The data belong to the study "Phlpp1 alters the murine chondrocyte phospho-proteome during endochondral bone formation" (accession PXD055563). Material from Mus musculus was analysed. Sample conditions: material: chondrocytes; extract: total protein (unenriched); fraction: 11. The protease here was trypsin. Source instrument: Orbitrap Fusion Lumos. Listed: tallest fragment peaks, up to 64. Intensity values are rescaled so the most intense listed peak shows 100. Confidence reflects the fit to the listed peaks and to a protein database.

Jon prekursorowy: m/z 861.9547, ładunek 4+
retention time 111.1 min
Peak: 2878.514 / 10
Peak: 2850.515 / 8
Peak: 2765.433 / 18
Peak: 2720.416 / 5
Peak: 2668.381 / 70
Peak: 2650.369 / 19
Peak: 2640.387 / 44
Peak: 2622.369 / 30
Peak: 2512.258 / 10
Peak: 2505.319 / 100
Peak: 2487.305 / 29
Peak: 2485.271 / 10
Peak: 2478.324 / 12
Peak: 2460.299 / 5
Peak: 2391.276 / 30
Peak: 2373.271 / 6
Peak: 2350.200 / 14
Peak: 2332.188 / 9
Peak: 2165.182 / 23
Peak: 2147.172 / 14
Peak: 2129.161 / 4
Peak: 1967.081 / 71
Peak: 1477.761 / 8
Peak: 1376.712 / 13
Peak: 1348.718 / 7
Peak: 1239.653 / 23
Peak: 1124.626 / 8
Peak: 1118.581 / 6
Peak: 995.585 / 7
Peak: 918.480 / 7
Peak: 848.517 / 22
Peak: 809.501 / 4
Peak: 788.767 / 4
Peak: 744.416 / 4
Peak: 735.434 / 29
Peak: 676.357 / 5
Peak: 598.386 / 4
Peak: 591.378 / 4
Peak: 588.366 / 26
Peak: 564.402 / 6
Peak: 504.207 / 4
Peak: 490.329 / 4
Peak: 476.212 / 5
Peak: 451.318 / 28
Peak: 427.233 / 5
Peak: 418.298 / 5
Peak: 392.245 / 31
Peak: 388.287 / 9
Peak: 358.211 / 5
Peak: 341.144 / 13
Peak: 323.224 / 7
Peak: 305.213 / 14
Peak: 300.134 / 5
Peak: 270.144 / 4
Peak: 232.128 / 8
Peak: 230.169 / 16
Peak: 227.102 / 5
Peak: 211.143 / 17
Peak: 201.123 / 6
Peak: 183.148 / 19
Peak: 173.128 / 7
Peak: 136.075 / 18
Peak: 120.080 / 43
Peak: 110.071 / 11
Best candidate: [TMTpro]-SPVFLFEDHTGK[TMTpro]PTPENYPLFSTVN, 99%
Mods: a TMTpro tag on the N-terminus and a TMTpro tag on K12
Formula: C148[13C]14H240N32[15N]4O46
Calculated monoisotopic mass: 3443.7899 Da
Error: -0.0 ppm
Bond coverage: 17 of 24
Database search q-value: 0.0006
Observed mass: 3443.790 Da
Residues the ladder does not order: P2-V3, G11-K12, P13-T14, P15-E16, F21-T23, V24-N25
Marked peaks: 110.071 is imm(H); 120.080 is imm(F); 136.075 is imm(Y); 173.128 is TV-CO internal; 183.148 is PL-CO internal; 201.123 is TV internal; 211.143 is PL internal; 227.102 is PE internal; 232.128 is y2; 305.213 is cleaved tag; 341.144 is PEN internal; 358.211 is PLF internal; 392.245 is b1; 490.329 is GK[TMTpro] internal; 504.207 is PENY internal; 588.366 is b3; 591.378 is TGK[TMTpro] internal; 735.434 is b4; 848.517 is b5; 995.585 is b6; 1124.626 is b7; 1239.653 is b8; 1348.718 is a9; 1376.712 is b9; 1477.761 is b10; 1967.081 is b12; 2147.172 is b14-H2O; 2165.182 is b14; 2373.271 is b16-H2O; 2391.276 is b16; 2487.305 is b17-H2O; 2505.319 is b17; 2640.387 is a18; 2650.369 is b18-H2O; 2668.381 is b18; 2765.433 is b19; 2850.515 is a20; 2878.514 is b20